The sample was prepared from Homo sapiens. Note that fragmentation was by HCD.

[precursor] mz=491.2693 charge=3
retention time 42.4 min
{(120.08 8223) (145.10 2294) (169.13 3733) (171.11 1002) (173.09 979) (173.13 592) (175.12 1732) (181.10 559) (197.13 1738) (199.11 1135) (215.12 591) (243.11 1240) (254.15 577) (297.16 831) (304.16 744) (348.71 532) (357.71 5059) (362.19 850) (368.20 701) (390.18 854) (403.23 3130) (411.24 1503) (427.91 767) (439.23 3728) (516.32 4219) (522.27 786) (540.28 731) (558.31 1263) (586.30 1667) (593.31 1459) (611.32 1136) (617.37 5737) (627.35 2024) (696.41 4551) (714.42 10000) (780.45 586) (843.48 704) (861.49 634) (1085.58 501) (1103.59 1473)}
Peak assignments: immonium F at 120.08, a(2) at 145.10, internal PV-CO at 169.13, internal PT-CO at 171.11, b(2) at 173.09, y(1) at 175.12, internal PT-H2O at 181.10, internal PV at 197.13, internal PT at 199.11, internal GGGA at 243.11, internal PVG at 254.15, y(2) at 304.16, y(6)-H2O++ at 348.71, y(6)++ at 357.71, internal PVGGG at 368.20, y(3) at 403.23, internal PVGGGA at 439.23, y(4) at 516.32, b(7)-H2O at 522.27, b(7) at 540.28, b(8)-H2O at 593.31, b(8) at 611.32, y(5) at 617.37, y(6)-H2O at 696.41, y(6) at 714.42, y(7)-H2O at 843.48, y(7) at 861.49, y(11)-H2O at 1085.58, y(11) at 1103.59
Likeliest peptide: TAPVGGGAFPTIVER
How sure: very strong, 99%
Modifications: none
Taxon: Homo sapiens
Observed mass: 1470.786 Da